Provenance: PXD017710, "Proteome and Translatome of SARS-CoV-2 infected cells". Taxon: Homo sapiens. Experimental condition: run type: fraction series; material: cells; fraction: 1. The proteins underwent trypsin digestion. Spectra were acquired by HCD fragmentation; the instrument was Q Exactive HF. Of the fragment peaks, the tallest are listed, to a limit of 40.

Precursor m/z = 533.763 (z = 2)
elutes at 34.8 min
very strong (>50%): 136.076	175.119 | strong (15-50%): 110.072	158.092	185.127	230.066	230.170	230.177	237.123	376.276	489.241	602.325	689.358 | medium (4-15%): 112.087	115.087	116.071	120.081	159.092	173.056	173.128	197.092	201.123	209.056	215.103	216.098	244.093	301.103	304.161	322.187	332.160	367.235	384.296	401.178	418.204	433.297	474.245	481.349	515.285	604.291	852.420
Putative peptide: [Acetyl]-ATYSLANER
Confidence in the match: almost certain
Modified residues: acetylation on the N-terminus; Molecular formula: C45H71N13O17; Share of listed intensity explained: 54%; Bond coverage: 7 of 8; From protein: Mediator of RNA polymerase II transcription subunit 11 (MED11, Q9P086); Species: Homo sapiens; Residues whose order the peaks leave open: A1-T2
Peak identities: y1 at 175.119, y2 at 304.161, y3 at 418.204, y4 at 489.241, y5 at 602.325, y6 at 689.358, y7 at 852.420, b2 at 215.103, y1-NH3 at 158.092, y3-NH3 at 401.178, b2-H2O at 197.092, internal-SL-CO at 173.128, internal-LA at 185.127, internal-SL at 201.123, internal-NE-CO at 216.098, internal-NE at 244.093, imm. R-NH3 at 112.087, imm. Y at 136.076